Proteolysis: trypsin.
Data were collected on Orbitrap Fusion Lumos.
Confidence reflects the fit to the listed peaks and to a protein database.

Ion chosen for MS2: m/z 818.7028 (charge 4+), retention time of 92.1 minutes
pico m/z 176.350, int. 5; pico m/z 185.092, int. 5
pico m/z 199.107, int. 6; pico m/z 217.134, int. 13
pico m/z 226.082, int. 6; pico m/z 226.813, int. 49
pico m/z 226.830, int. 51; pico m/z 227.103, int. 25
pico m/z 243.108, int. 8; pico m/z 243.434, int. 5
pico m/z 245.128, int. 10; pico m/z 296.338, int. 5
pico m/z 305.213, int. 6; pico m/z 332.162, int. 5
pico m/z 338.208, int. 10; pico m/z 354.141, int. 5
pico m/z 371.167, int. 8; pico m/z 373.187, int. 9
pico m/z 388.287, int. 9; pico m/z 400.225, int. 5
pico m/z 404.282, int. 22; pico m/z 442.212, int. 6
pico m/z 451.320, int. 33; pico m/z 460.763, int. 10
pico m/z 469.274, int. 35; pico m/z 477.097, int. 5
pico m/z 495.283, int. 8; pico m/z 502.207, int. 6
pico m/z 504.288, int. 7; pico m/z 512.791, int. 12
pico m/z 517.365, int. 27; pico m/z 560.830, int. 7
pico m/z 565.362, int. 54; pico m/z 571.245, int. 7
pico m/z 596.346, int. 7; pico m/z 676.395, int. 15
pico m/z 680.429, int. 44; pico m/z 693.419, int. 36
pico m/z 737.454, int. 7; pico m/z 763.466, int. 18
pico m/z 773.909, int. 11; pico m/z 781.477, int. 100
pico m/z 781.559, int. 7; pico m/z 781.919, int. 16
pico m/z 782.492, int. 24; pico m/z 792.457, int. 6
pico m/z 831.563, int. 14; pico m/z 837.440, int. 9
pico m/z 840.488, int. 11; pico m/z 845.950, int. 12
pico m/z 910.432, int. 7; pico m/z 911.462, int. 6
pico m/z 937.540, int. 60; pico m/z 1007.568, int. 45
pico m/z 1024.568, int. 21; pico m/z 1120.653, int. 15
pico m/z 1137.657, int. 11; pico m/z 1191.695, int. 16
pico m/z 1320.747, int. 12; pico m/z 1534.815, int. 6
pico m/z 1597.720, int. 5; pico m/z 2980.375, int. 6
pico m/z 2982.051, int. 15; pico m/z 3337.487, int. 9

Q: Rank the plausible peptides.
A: (+304.21)-VLYTPEIAENQQMISLLSPFQNK(+304.21)
Posterior probability: 0.99

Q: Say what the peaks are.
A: 185.092: internal SP; 199.107: internal TP; 217.134: internal PF-CO; 227.103: internal PE; 243.108: internal NQ; 245.128: internal PF; 305.213: tag ion; 332.162: internal MIS; 371.167: internal NQQ; 373.187: internal QMI; 404.282: b1; 451.320: y1; 460.763: y5-NH3^2+; 469.274: y5^2+; 502.207: internal NQQM; 512.791: y6^2+; 517.365: b2; 565.362: y2; 676.395: y3-NH3; 680.429: b3; 693.419: y3; 763.466: b4-H2O; 781.477: b4; 840.488: y4; 937.540: y5; 1007.568: b6; 1024.568: y6; 1120.653: b7; 1137.657: y7; 1191.695: b8

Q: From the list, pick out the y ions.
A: y1, y2, y3, y4, y5, y6 and y7.